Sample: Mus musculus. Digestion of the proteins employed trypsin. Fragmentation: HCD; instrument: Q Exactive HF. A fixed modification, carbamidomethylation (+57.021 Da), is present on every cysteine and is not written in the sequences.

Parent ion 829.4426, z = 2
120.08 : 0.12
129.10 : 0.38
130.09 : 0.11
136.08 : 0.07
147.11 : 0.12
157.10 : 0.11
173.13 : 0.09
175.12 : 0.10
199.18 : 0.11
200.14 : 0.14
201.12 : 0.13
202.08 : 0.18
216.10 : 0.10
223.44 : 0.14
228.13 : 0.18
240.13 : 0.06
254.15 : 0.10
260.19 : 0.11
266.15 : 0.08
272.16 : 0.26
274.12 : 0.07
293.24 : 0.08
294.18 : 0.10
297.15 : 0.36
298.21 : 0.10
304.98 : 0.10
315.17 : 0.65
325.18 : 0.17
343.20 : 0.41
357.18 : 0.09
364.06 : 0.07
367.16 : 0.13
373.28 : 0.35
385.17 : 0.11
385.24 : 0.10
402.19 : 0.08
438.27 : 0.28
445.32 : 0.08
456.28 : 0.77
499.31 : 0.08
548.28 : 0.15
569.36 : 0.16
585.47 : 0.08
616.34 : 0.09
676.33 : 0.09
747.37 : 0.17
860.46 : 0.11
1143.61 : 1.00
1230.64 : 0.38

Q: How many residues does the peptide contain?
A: It has 15 residues.

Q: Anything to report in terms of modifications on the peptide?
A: None to report.

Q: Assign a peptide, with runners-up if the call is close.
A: LSNLSPSVIAQTNWK (confident, 99%)

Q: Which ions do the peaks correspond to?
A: y1 147.11, y4 548.28, y5 676.33, y6 747.37, y7 860.46, y10 1143.61, y11 1230.64, b2 201.12, b3 315.17, y1-H2O 129.10, y1-NH3 130.09, b3-H2O 297.15, a2 173.13

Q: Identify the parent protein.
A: DENN domain-containing protein 5A (Dennd5a, Q6PAL8), residues 735 to 749.

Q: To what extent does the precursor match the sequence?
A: The calculated m/z equals 829.4490; accordingly, the error equals -7.8 ppm.

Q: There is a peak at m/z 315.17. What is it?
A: Assignment for m/z 315.17: b3, i.e. the first 3 residues (LSN), charge 1+.

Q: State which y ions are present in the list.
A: y1, y4, y5, y6, y7, y10 and y11.